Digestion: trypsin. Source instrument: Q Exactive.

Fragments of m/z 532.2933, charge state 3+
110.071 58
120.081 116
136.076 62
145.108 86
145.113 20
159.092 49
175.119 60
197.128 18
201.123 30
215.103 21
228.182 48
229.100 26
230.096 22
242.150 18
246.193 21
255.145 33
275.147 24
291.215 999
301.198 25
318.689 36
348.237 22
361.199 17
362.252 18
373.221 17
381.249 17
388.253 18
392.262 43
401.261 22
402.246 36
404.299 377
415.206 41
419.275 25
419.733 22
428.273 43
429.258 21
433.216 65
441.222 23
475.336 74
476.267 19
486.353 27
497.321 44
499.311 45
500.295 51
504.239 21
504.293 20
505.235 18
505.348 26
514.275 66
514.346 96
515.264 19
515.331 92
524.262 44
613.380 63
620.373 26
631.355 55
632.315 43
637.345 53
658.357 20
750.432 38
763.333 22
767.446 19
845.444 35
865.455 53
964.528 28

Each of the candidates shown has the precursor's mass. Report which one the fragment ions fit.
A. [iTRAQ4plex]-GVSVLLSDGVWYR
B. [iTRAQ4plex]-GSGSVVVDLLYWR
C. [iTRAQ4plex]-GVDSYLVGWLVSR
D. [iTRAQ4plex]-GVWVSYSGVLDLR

Choice B, [iTRAQ4plex]-GSGSVVVDLLYWR.

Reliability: 99%
Fragment matches: 175.119: y1; 361.199: y2; 524.262: y3; 637.345: y4; 750.432: y5; 865.455: y6; 964.528: y7; 433.216: b4; 631.355: b6; 845.444: b8; 415.206: b4-H2O; 514.275: b5-H2O; 136.076: immonium Y; 159.092: immonium W; 145.108: whole tag